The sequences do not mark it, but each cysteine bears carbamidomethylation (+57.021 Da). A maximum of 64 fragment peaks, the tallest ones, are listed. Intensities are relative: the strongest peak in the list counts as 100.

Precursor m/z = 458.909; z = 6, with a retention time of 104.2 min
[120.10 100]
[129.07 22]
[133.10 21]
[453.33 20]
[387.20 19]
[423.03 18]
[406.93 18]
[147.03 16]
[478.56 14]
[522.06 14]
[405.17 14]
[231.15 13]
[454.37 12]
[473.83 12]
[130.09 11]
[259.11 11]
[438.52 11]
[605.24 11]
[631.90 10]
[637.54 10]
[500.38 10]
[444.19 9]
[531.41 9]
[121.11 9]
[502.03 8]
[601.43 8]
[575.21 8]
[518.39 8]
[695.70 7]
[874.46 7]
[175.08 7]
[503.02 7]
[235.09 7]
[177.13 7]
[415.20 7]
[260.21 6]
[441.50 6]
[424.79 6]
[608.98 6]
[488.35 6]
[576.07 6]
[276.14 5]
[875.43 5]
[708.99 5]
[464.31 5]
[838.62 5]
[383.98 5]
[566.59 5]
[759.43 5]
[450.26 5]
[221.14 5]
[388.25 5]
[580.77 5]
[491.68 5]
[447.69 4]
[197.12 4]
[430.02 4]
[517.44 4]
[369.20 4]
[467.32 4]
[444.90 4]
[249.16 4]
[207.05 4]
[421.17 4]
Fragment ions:
147.03 y1
464.31 y4
601.43 y5
759.43 y7
874.46 y8
502.03 y9 2+
838.62 y15 2+
605.24 y16 3+
637.54 y17 3+
405.17 b3
518.39 b4
129.07 y1-H2O
259.11 b2-H2O
387.20 b3-H2O
249.16 a2
120.10 immonium F
388.25 b3-H2O M+1
Peptide call: EFQLFSSPHGKDLLFKDSAHGFLK
Confidence: 99%
Alternatives: none close
PTMs: none; Calculated mass: 2747.4071 Da; Intensity explained: 41%; Bond coverage: 11 of 23; Protein: Serotransferrin (TF, P02787); Taxon: Homo sapiens

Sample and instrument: Source organism: Homo sapiens. Experimental condition: material: neuron-derived exosomes from blood plasma; clinical group: Parkinson disease; extract: L1CAM immunocapture, S-trap tryptic digest. The digestion used trypsin. The instrument in this experiment was Orbitrap Fusion; ions were fragmented by HCD. Expect fragment mass errors of up to 0.5 m/z.